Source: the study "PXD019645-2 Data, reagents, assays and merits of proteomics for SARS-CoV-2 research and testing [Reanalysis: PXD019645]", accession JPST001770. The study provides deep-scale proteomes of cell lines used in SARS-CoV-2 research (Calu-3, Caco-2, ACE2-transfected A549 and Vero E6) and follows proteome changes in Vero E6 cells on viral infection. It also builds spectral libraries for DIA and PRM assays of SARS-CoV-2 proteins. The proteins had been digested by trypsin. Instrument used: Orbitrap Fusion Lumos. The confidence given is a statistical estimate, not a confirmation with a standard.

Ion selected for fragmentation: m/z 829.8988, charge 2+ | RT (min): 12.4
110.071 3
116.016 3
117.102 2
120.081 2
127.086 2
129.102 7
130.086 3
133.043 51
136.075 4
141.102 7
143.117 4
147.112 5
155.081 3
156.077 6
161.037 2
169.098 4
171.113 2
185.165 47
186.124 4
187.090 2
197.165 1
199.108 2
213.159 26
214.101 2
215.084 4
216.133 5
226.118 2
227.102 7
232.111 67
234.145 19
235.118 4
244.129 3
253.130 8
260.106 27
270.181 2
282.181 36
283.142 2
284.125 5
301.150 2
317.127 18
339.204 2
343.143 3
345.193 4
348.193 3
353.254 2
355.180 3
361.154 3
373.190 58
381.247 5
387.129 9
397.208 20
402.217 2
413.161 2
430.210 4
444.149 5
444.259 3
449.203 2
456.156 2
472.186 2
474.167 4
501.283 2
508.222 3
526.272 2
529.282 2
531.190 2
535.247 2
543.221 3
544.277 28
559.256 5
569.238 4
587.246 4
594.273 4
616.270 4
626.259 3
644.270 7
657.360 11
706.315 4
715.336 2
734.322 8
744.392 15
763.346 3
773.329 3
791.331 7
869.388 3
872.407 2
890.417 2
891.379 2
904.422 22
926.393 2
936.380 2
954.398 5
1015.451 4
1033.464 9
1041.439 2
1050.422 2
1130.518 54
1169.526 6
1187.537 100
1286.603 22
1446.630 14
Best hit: LVC[Carbamidomethyl]VGPEC[Carbamidomethyl]SLFYSK 99%
Molecular formula: C74H115N17O22S2; Precursor mass error: -0.8 ppm; Bond coverage: 12 of 13; Measured neutral mass: 1657.783 Da; Stretches of unproven order: L1-V2
Peak annotations: 1187.537 y10, 232.111 internal VC[Carbamidomethyl]-CO, 373.190 b3, 1130.518 y9, 133.043 imm C(cam), 185.165 a2, 544.277 y4, 260.106 internal VC[Carbamidomethyl], 213.159 b2, 904.422 y7, 1286.603 y11, 397.208 y3, 234.145 y2, 317.127 internal C[Carbamidomethyl]VG, 744.392 y6, 1446.630 y12, 657.360 y5, 1033.464 y8, 734.322 internal PEC[Carbamidomethyl]SLF, 227.102 internal PE, 129.102 y1-H2O, 1169.526 y10-H2O, 284.125 internal GPE, 147.112 y1, 216.133 y2-H2O, 1015.451 y8-H2O, 587.246 internal PEC[Carbamidomethyl]SL, 594.273 y10(2+), 474.167 internal PEC[Carbamidomethyl]S, 345.193 a3, 136.075 imm Y, 155.081 internal GP, 508.222 internal C[Carbamidomethyl]SLF, 348.193 internal SLF, 130.086 y1-NH3, 343.143 internal C[Carbamidomethyl]SL-H2O, 361.154 internal C[Carbamidomethyl]SL, 355.180 b3-H2O, 501.283 a5, 199.108 internal PE-CO, 120.081 imm F, 127.086 internal GP-CO, 529.282 b5